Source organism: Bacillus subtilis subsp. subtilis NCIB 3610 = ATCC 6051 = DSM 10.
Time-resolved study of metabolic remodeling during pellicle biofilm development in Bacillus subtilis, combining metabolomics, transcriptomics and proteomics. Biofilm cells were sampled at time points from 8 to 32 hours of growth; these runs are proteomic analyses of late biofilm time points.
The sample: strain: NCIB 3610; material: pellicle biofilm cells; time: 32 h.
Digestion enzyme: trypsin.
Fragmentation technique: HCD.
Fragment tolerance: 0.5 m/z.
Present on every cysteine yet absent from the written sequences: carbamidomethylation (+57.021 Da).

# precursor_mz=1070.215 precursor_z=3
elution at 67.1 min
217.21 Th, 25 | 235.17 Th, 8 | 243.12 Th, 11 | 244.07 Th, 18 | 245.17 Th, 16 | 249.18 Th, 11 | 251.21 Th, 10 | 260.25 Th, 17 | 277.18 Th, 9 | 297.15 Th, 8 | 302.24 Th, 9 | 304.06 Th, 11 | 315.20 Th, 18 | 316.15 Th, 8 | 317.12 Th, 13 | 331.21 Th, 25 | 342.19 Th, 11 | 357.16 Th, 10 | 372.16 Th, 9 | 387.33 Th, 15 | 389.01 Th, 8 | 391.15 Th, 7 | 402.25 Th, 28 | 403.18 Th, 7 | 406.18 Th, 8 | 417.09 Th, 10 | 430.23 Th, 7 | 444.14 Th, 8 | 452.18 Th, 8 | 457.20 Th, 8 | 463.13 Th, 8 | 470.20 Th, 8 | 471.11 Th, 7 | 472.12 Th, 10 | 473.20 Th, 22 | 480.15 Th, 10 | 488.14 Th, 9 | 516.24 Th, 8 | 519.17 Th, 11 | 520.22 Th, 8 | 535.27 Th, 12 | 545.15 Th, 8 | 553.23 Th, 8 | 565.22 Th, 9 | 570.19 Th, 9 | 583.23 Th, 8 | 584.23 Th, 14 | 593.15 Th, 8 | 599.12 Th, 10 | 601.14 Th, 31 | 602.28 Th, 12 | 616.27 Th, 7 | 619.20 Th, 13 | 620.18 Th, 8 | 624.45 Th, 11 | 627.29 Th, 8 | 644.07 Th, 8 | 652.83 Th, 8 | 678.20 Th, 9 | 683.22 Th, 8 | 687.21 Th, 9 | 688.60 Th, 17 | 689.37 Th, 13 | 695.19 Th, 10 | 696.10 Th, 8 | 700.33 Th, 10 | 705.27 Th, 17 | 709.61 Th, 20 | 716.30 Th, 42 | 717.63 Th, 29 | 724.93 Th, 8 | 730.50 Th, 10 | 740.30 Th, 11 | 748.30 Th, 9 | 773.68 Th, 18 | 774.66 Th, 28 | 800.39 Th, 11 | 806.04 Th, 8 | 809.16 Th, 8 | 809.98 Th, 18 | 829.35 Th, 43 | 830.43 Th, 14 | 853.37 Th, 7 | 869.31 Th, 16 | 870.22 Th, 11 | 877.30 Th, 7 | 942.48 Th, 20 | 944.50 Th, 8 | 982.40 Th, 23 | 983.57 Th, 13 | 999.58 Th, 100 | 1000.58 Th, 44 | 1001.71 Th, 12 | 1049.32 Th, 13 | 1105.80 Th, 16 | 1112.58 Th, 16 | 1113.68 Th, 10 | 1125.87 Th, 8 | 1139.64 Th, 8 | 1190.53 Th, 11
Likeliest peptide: LGPFGFLHLSSFNEAYSDNLGLLDQAAALK
ID confidence: 99%
Backbone bonds with an ion: 15 of 29 | Species: Bacillus subtilis | Observed mass: 3207.623 Da | Stretches of unproven order: L1-G5, L7-H8, S11-N19, L29-K30
Fragment matches:
999.58	y10
1000.58	y10 isotope
829.35	y8
716.30	y7
601.14	y6
402.25	y4
331.21	y3
982.40	b9
473.20	y5
942.48	y9
260.25	y2
869.31	b8
1112.58	y11
830.43	y8 isotope
584.23	y6-NH3
983.57	b9 isotope
619.20	b6
535.27	b10++
602.28	y6 isotope
1190.53	b22++
870.22	b8 isotope
243.12	y2-NH3
472.12	b5
1113.68	y11 isotope
583.23	y6-H2O
403.18	y4 isotope